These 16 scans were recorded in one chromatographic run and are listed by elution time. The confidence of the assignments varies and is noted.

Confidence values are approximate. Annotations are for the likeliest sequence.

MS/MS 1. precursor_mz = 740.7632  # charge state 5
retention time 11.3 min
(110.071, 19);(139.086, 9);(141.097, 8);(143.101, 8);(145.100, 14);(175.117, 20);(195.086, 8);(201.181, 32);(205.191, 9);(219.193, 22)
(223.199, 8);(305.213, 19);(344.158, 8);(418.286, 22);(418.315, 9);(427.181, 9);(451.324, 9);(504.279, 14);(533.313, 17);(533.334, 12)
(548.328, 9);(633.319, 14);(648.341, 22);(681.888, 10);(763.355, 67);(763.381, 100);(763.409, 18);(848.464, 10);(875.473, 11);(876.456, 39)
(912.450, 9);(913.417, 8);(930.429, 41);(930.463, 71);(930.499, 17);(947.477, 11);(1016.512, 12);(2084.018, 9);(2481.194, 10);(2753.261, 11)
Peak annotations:
mz,ion
763.381,b4
930.463,y8
876.456,b5
648.341,b3
175.117,y1
110.071,imm H
305.213,intact tag
533.313,b2
633.319,y5
504.279,y4
1016.512,b7-H2O
2753.261,y22
681.888,y9²⁺
848.464,a5
2481.194,y19
912.450,y8-H2O
2084.018,y15-NH3
427.181,PAEE internal
195.086,GH internal
913.417,y8-NH3
344.158,ASAN internal
Possible identities:
- (+304.21)-LDDDLASANAN(+0.98)GHQEEQSHK(+304.21)PAEETVER: medium, 70%
- (+304.21)-LDDDLASANANGHQEEQSHK(+304.21)PAEETVER selected as M+1: very low, 10%
- (+304.21)-LDDDLASAN(+0.98)ANGHQEEQSHK(+304.21)PAEETVER: very low, 5%
- another sequence or form: very low, 15%

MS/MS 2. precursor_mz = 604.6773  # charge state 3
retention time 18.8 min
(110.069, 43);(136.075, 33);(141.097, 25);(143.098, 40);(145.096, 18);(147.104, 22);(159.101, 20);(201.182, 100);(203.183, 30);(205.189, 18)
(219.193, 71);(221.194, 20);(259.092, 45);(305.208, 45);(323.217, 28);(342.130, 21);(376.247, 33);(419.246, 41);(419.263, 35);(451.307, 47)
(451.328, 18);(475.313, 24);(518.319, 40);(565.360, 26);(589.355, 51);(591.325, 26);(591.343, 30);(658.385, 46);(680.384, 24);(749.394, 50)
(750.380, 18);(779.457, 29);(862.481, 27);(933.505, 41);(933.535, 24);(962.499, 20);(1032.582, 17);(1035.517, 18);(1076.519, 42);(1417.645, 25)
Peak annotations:
mz,ion
589.355,b3
749.394,b4
933.505,b6
518.319,b2
419.263,b1
779.457,y5
862.481,b5
565.360,y3
680.384,y4
1032.582,b7
Possible identities:
- (+304.21)-NVAC(+57.02)LAVVDGGK(+304.21) selected as M+1: high, 99%
PTMs: an iTRAQ 8-plex tag on the N-terminus, carbamidomethylation on C4 and an iTRAQ 8-plex tag on K12 | Calculated monoisotopic mass: 1810.0232 Da | Bonds covered: 9 of 11 | Protein match: Peptidase A1 domain-containing protein (Ahy_B04g069392, A0A444ZCG5)

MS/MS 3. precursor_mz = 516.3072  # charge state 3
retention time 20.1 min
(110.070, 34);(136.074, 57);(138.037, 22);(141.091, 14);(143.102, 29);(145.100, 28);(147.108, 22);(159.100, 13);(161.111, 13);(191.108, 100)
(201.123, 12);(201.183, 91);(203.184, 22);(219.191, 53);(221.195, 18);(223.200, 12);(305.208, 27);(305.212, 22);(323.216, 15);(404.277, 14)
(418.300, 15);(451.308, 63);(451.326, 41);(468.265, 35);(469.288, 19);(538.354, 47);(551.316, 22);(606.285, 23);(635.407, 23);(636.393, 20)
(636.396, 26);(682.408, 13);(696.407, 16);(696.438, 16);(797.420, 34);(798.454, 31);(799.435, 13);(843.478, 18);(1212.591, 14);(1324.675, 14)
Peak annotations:
mz,ion
136.074,imm Y
538.354,y2
451.326,y1
797.420,b4
635.407,y3
551.316,b2-H2O
305.212,intact tag
682.408,b3
Possible identities:
- (+304.21)-YTIDLPSK(+304.21) selected as M+2: high, 98%
PTMs: an iTRAQ 8-plex tag on the N-terminus and an iTRAQ 8-plex tag on K8 | Calculated monoisotopic mass: 1543.9071 Da | Bonds covered: 5 of 7

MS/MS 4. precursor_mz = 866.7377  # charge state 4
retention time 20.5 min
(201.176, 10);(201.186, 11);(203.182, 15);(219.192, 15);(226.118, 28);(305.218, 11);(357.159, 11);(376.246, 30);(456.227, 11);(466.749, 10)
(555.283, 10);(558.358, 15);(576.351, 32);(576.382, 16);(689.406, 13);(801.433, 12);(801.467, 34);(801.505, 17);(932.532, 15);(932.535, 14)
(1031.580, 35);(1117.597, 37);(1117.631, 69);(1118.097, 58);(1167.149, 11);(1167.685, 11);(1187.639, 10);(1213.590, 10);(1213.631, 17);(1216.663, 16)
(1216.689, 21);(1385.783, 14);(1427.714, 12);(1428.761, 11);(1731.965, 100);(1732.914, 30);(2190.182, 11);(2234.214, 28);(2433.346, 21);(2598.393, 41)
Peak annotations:
mz,ion
1731.965,parent²⁺
1118.097,y18²⁺ 13C
1117.597,y18²⁺
1031.580,b7
801.467,b5
376.246,b1
2234.214,y18
1216.689,y20²⁺
558.358,b3-H2O
932.532,b6
456.227,VPQM internal
1167.149,y19²⁺
357.159,PQM internal
Possible identities:
- (+304.21)-ATVPQMVVVPSATGINRPTYPSSK(+304.21)PTR selected as M+1: low, 60%
- another sequence or form: low, 40%

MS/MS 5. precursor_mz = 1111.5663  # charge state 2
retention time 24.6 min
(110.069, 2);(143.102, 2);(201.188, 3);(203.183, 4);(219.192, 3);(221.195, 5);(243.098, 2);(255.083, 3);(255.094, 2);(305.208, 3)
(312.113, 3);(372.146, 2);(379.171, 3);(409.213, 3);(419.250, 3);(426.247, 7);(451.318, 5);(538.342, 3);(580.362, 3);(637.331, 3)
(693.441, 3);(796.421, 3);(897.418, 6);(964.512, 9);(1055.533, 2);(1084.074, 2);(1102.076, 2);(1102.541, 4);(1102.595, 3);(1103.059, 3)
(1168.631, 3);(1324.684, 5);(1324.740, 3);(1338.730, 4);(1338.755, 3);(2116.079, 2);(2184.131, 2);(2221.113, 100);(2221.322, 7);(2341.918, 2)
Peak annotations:
mz,ion
426.247,y4
897.418,b5
1324.684,b10
1102.541,parent-NH3²⁺
419.250,b1
1168.631,y11
796.421,y7
409.213,y4-NH3
1055.533,y10
1102.076,parent-H2O²⁺
Possible identities:
- (+304.21)-NSFEDGVLGTTC(+57.02)PIPPGR selected as M+1: fairly high, 90%
PTMs: an iTRAQ 8-plex tag on the N-terminus and carbamidomethylation on C12 | Calculated monoisotopic mass: 2220.1152 Da | Bonds covered: 7 of 17 | Protein match: L-ascorbate oxidase (Ahy_A08g037718, A0A445BRK8)

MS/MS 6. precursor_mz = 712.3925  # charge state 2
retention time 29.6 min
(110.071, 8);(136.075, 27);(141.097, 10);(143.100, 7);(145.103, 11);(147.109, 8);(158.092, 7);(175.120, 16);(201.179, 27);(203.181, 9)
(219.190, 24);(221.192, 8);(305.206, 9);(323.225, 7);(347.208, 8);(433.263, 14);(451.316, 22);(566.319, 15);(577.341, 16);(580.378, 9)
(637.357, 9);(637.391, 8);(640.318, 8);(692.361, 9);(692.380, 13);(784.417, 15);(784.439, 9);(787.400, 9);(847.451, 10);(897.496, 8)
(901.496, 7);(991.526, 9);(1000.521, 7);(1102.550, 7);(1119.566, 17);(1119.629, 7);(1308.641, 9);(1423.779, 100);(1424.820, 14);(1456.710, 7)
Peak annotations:
mz,ion
175.120,y1
577.341,y5
433.263,b1
692.380,y6
847.451,b5
991.526,y9
158.092,y1-NH3
Possible identities:
- (+304.21)-QALN(+0.98)DLAAFR: medium, 65%
- another sequence or form: very low, 35%

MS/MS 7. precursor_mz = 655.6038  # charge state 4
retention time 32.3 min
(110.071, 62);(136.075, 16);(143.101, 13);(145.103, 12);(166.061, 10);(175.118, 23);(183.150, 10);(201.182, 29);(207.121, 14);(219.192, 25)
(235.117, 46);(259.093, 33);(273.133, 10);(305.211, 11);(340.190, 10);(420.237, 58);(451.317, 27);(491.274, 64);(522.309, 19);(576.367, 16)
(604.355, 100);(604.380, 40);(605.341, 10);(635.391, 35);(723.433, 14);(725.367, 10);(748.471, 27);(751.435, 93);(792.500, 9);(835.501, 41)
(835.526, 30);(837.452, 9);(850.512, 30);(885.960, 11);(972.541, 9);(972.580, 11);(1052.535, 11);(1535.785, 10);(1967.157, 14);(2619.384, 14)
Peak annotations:
mz,ion
604.355,b3
751.435,b4
491.274,b2
110.071,imm H
420.237,b1
235.117,PH internal
835.501,y7
635.391,y5
850.512,b5
748.471,y6
175.118,y1
522.309,y4
576.367,a3
136.075,imm Y
723.433,a4
2619.384,parent
305.211,intact tag
972.580,y8
1535.785,y13
Possible identities:
- (+304.21)-N(+0.98)ALFVPHYNTNAHSIIYALR: high, 99%
PTMs: an iTRAQ 8-plex tag on the N-terminus and deamidation on N1 | Calculated monoisotopic mass: 2618.3912 Da | Bonds covered: 12 of 19

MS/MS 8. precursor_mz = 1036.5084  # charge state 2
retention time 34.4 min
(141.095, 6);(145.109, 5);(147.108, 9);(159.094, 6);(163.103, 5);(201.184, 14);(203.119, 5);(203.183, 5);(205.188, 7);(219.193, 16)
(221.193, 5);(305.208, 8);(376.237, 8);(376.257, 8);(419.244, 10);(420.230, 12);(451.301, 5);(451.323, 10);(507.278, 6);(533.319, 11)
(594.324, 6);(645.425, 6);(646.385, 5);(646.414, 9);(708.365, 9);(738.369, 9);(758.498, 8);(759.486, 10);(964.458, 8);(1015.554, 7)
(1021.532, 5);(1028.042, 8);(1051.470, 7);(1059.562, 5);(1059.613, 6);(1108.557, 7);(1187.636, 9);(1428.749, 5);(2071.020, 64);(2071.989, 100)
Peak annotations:
mz,ion
419.244,y3
708.365,b4
738.369,y6
964.458,y8
376.257,b1
1108.557,b8
594.324,b3
1021.532,b7
Possible identities:
- (+304.21)-AMSNIEASPEGFN(+0.98)MLR: medium, 70%
- another sequence or form: very low, 30%

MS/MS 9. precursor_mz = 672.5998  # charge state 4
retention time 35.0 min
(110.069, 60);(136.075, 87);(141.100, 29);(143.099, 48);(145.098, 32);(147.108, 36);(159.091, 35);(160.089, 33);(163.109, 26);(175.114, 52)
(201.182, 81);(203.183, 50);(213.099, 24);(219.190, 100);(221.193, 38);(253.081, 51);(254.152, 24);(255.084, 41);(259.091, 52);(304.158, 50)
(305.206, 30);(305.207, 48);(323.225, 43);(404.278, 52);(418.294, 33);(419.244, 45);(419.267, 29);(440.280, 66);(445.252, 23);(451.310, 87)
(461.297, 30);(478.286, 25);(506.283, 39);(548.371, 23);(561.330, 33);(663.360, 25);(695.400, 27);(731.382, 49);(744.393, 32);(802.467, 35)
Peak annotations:
mz,ion
136.075,imm Y
110.069,imm H
506.283,b2
744.393,y7
478.286,a2
445.252,y4
Possible identities:
- (+304.21)-NSPQVYETLEHQ(+0.98)LVVAEAAQR: very low, 15%
- (+304.21)-NSPQVYETLEHQLVVAEAAQR selected as M+1: very low, 15%
- (+304.21)-NSPQ(+0.98)VYETLEHQLVVAEAAQR: very low, 10%
- another sequence or form: low, 60%

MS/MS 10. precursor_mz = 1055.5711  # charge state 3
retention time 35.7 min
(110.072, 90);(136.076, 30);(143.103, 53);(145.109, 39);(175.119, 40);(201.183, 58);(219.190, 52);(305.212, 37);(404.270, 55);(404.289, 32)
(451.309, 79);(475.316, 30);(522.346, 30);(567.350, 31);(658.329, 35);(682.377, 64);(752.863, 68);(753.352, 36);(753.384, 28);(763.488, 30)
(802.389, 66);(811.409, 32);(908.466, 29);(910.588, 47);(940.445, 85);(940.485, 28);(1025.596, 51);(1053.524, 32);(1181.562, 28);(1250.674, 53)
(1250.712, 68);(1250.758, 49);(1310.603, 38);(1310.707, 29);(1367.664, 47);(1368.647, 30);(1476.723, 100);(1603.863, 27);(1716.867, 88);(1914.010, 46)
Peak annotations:
mz,ion
110.072,imm H
1716.867,b12
940.445,b5
451.309,y1
1250.712,y9
752.863,b10²⁺
802.389,b11²⁺
682.377,b3
1025.596,y7
1367.664,b9
305.212,intact tag
811.409,b4
1053.524,b6
567.350,b2
522.346,y2
763.488,y5
136.076,imm Y
908.466,b13²⁺
Possible identities:
- (+304.21)-VYDEELQEGHVLVVPQN(+0.98)FAVAAK(+304.21): medium, 80%
- (+304.21)-VYDEELQEGHVLVVPQ(+0.98)NFAVAAK(+304.21): very low, 15%

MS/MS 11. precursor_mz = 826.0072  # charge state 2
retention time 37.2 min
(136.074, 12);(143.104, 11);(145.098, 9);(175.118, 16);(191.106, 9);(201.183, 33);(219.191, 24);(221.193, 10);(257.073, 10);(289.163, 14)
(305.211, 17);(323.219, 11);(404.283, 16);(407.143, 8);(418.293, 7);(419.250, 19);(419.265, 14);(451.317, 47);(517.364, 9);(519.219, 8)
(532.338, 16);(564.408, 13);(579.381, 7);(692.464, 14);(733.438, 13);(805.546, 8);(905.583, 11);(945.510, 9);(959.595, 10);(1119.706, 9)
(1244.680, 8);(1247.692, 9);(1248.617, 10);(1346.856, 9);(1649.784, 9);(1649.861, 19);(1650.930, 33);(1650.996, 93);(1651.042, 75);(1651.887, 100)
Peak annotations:
mz,ion
451.317,y1
419.250,b1
305.211,intact tag
532.338,b2
692.464,y3
805.546,y4
579.381,y2
Possible identities:
- (+304.21)-NIWQILQK(+304.21): fairly high, 85%
- another sequence or form: very low, 15%
PTMs: an iTRAQ 8-plex tag on the N-terminus and an iTRAQ 8-plex tag on K8 | Calculated monoisotopic mass: 1650.0078 Da | Bonds covered: 6 of 7

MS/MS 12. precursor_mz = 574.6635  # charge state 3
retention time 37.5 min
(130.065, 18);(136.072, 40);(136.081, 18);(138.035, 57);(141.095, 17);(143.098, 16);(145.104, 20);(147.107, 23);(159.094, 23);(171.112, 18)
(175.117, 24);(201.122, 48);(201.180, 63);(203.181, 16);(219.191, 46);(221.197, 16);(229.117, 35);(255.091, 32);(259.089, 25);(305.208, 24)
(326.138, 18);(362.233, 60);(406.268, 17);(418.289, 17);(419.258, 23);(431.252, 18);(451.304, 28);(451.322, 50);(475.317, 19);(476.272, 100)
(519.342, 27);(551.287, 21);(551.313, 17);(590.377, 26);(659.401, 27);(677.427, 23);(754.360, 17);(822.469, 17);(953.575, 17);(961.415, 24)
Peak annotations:
mz,ion
451.322,y1
659.401,b4-H2O
519.342,b2
590.377,b3
159.094,imm W
677.427,b4
822.469,b5-H2O
953.575,b6
406.268,b1
Possible identities:
- (+304.21)-TLASYLWMK(+304.21) selected as M+1: high, 99%
PTMs: an iTRAQ 8-plex tag on the N-terminus and an iTRAQ 8-plex tag on K9 | Calculated monoisotopic mass: 1719.9843 Da | Bonds covered: 6 of 8

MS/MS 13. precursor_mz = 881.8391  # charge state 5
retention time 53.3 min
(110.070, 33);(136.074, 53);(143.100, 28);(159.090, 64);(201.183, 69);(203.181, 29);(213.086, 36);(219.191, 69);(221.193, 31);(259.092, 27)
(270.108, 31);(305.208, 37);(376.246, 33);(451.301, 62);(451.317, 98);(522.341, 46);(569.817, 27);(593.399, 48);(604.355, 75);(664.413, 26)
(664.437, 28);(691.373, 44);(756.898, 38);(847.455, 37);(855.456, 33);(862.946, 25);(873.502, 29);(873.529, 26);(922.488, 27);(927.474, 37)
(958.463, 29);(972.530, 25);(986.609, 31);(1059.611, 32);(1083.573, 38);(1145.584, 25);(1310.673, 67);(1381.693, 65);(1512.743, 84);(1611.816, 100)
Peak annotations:
mz,ion
1611.816,b10
451.317,y1
1512.743,b9
1310.673,b7
1381.693,b8
159.090,imm W
136.074,imm Y
593.399,y3
691.373,b8²⁺
305.208,intact tag
927.474,b12²⁺
664.437,y4
569.817,b5²⁺
862.946,b11²⁺
Possible identities:
- (+304.21)-K(+304.21)GNDDGDAMVLEPLWDDGYGTQTVEDYFAAAK(+304.21) selected as M+1: fairly high, 85%
- another sequence or form: very low, 15%
PTMs: an iTRAQ 8-plex tag on the N-terminus, an iTRAQ 8-plex tag on K1 and an iTRAQ 8-plex tag on K32 | Calculated monoisotopic mass: 4403.1672 Da | Bonds covered: 10 of 31 | Protein match: Serine aminopeptidase S33 domain-containing protein (Ahy_B06g081144, A0A444YK88)

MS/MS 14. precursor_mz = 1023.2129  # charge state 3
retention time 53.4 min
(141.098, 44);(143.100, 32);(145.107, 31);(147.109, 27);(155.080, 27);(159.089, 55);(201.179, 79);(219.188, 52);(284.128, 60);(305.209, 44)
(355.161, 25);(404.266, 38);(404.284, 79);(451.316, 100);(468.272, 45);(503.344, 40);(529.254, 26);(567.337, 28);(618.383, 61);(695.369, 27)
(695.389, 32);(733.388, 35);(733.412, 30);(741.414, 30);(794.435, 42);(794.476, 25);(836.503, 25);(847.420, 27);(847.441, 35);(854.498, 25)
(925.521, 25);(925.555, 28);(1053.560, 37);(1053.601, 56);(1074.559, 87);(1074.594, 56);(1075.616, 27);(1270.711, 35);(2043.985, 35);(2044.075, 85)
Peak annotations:
mz,ion
451.316,y1
1074.559,b7
404.284,b1
618.383,b3
159.089,imm W
503.344,b2
847.441,b5
2043.985,b15-H2O
1270.711,b9
695.389,y3
733.412,b4
Possible identities:
- (+304.21)-VVDN(+0.98)NLNPVWNQTFDVIVEDK(+304.21): medium, 70%
- (+304.21)-VVDNN(+0.98)LNPVWNQTFDVIVEDK(+304.21): very low, 10%
- another sequence or form: very low, 20%

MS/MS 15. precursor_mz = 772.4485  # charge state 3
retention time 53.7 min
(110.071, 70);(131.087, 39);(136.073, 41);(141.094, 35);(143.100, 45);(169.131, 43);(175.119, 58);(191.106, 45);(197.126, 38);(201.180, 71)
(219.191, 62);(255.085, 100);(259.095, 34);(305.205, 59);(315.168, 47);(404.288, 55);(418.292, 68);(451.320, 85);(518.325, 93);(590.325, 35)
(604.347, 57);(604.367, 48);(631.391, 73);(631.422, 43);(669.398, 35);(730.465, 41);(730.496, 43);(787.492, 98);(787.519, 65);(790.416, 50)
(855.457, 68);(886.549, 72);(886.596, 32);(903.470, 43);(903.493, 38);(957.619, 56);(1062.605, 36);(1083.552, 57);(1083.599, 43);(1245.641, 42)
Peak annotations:
mz,ion
787.492,b5
518.325,b2
886.549,b6
175.119,y1
957.619,b7
404.288,b1
790.416,y7
1245.641,y12
730.465,b4
903.493,y8
590.325,y5
Possible identities:
- (+304.21)-VNLVGVAIGN(+0.98)GIIEAVTQSR: fairly high, 85%
- another sequence or form: very low, 15%
PTMs: an iTRAQ 8-plex tag on the N-terminus and deamidation on N10 | Calculated monoisotopic mass: 2314.3163 Da | Bonds covered: 11 of 19

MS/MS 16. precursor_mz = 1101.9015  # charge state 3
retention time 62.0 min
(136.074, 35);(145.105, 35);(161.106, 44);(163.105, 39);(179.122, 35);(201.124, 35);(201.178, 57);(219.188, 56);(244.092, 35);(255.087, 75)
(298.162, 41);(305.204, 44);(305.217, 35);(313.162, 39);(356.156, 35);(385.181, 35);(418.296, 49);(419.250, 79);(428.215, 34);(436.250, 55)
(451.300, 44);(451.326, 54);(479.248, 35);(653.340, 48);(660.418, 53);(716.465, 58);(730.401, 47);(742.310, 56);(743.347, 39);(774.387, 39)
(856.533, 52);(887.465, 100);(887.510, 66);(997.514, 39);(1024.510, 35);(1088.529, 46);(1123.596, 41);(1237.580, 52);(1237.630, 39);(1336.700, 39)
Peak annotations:
mz,ion
436.250,b1
1237.580,b9
1088.529,y9
743.347,y6-NH3
1024.510,b7
Possible identities:
- (+304.21)-MSASVDEVNVPGSLALDLIEQAEVEVER: low, 50%
- another sequence or form: low, 50%

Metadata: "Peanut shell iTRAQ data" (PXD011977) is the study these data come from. Derived from Arachis hypogaea. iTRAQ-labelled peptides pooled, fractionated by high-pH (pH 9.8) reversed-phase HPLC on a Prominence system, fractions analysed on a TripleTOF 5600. Experimental condition: run type: fraction series; material: shell; extract: high-pH reversed-phase peptide fraction; itraq channels: mixed treatment conditions. Enzyme used for proteolysis: trypsin. Instrument of acquisition: TripleTOF 5600.